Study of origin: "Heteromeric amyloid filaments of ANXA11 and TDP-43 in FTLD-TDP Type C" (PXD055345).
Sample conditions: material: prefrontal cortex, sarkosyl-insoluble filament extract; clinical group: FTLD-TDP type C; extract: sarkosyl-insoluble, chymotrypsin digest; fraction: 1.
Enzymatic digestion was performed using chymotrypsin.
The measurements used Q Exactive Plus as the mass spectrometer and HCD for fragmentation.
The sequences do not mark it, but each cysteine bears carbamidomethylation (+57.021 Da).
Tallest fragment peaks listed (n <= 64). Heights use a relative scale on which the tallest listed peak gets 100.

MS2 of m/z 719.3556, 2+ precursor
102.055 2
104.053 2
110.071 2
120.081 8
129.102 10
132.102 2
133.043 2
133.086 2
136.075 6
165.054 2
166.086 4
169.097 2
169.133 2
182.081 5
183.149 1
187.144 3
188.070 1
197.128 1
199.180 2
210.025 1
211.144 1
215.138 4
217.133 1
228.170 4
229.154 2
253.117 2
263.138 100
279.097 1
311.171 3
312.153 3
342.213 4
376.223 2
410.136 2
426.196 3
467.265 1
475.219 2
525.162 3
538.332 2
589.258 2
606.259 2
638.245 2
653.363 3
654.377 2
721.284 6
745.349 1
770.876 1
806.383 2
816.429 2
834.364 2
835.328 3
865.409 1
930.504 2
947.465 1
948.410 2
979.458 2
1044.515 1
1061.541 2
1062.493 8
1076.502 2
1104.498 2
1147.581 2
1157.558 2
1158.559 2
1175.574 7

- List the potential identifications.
  VKNPVDYMDLPF - firm

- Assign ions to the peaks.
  [(166.086, "y1 +F"), (263.138, "y2 +P"), (376.223, "y3 +L"), (228.170, "b2 +VK"), (342.213, "b3 +N"), (538.332, "b5 +PV"), (653.363, "b6 +D"), (816.429, "b7 +Y"), (947.465, "b8 +M"), (1062.493, "b9 +D"), (1175.574, "b10 +L"), (211.144, "b2-NH3"), (1157.558, "b10-H2O"), (1158.559, "b10-NH3"), (1147.581, "a10"), (169.133, "int PV-CO"), (197.128, "int PV"), (279.097, "int DY"), (311.171, "int NPV"), (312.153, "int PVD"), (410.136, "int DYM"), (426.196, "int NPVD"), (475.219, "int PVDY"), (525.162, "int DYMD"), (606.259, "int PVDYM"), (721.284, "int PVDYMD"), (104.053, "immonium M"), (120.081, "immonium F"), (136.075, "immonium Y")]

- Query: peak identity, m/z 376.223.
  m/z 376.223, ion y3, the last 3 residues (LPF), charge 1+.

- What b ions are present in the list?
  b2, b3, b5, b6, b7, b8, b9 and b10.